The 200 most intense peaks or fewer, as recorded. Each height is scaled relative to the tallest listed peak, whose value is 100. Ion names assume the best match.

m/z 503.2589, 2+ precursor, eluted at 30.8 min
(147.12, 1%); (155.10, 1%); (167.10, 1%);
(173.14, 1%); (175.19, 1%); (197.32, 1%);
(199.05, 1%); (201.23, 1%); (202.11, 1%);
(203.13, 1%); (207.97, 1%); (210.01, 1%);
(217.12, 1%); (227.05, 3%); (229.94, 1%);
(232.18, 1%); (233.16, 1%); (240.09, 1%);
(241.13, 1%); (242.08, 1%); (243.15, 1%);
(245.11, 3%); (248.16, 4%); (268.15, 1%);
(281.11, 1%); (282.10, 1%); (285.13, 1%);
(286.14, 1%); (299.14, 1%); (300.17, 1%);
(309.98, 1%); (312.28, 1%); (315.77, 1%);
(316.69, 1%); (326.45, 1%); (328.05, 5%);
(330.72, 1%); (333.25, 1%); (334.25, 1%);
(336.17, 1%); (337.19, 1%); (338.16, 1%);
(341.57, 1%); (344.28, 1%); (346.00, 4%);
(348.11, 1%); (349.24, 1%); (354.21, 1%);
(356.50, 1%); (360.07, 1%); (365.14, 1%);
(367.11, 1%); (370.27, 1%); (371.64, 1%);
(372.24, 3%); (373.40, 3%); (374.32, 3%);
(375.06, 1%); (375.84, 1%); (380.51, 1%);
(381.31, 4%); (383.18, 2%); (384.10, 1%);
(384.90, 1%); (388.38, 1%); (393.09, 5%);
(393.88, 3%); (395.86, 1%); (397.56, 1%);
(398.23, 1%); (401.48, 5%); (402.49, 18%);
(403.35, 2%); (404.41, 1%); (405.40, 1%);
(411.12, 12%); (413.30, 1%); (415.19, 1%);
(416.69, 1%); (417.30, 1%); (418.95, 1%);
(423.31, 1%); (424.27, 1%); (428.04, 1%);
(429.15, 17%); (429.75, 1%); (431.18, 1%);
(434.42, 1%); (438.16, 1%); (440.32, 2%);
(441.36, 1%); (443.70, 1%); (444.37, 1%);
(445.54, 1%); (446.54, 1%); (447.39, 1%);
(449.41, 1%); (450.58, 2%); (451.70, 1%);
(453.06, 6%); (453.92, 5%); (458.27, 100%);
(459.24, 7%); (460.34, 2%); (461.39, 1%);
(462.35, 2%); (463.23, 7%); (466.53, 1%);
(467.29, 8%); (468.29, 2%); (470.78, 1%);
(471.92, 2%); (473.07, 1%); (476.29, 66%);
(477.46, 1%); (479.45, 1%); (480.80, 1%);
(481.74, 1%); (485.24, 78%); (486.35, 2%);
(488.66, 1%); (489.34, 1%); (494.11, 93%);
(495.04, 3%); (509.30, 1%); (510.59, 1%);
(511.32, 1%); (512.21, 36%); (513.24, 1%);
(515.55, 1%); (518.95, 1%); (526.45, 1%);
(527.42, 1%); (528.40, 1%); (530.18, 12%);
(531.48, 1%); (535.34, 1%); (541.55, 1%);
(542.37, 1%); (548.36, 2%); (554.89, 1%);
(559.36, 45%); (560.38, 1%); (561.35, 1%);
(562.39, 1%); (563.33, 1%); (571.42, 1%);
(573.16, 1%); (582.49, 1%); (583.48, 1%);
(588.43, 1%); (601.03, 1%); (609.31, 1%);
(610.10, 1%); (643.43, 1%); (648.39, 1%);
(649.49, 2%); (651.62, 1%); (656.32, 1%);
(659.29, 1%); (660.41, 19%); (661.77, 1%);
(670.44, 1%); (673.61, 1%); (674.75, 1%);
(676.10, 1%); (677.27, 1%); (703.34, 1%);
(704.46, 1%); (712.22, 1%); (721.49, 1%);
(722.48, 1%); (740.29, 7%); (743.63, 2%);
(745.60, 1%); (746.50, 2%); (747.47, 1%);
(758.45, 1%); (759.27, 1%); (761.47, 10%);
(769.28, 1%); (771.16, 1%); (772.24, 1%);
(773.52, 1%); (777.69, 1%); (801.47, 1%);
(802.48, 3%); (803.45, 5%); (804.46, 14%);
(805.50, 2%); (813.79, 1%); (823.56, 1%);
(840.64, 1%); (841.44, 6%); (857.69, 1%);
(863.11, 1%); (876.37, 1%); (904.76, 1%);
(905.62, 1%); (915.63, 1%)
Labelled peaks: y(4) (458.27), p-H2O++ (494.11), y(5) (559.36), y(6) (660.41), b(4)-H2O (429.15), b(5)-H2O (530.18), y(7) (761.47), b(7)-H2O (740.29), y(4) M+1 (459.24), b(8)-H2O (841.44), b(3)-H2O (328.05), y(2) (248.16), y(7)++ (381.31), b(3) (346.00), b(2) (245.11), b(2)-H2O (227.05), y(5) M+1 (560.38)
Putative peptide: EDTTTPITK
Chance of being right: 99%
Other possibilities: none
Intensity explained: 45%; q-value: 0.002; Residues whose order the peaks leave open: E1-D2, P6-I7, T8-K9

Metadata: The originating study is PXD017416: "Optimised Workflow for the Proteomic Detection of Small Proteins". The sample was digested using trypsin. Tandem mass spectra were obtained by CID. Fragment m/z values are accurate only to about 0.5.